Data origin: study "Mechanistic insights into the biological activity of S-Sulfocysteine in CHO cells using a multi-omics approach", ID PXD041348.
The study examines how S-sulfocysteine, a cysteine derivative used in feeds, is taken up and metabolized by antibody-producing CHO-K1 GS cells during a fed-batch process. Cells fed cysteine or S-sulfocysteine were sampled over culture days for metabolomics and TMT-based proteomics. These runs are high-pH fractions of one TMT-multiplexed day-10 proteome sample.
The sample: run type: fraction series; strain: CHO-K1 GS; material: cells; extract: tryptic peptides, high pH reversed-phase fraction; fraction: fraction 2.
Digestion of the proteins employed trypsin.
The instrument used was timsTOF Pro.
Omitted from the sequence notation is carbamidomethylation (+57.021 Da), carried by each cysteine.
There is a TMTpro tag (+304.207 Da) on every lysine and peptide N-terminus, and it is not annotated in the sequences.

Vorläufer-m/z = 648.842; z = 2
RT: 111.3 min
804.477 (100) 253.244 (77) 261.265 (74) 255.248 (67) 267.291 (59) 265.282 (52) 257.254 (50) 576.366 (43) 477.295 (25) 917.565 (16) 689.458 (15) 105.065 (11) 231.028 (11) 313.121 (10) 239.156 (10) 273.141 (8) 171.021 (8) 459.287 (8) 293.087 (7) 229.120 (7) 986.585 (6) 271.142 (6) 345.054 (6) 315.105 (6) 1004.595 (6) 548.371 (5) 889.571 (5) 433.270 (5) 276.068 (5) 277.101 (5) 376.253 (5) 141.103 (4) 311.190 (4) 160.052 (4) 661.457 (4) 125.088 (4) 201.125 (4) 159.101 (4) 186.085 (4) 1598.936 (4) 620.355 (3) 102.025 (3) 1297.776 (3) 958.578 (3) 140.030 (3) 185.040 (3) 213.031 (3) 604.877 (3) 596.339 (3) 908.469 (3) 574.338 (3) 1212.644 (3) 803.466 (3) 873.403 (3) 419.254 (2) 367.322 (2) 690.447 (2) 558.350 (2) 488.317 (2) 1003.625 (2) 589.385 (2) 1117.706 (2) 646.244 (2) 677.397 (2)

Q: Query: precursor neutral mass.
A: The neutral mass is 1295.669 Da, from (m/z − 1.00728) × 2.

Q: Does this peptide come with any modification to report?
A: No.

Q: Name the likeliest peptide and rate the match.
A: ATVLDLSCN
Estimated confidence: 0.99

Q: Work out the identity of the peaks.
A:
276.07 y2-NH3
293.09 y2
376.25 b1
459.29 b2-H2O
477.30 b2
548.37 a3
558.35 b3-H2O
576.37 b3
661.46 a4
689.46 b4
804.48 b5
889.57 a6
917.57 b6
986.59 b7-H2O
1004.60 b7

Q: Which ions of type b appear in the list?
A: b1, b2, b3, b4, b5, b6 and b7.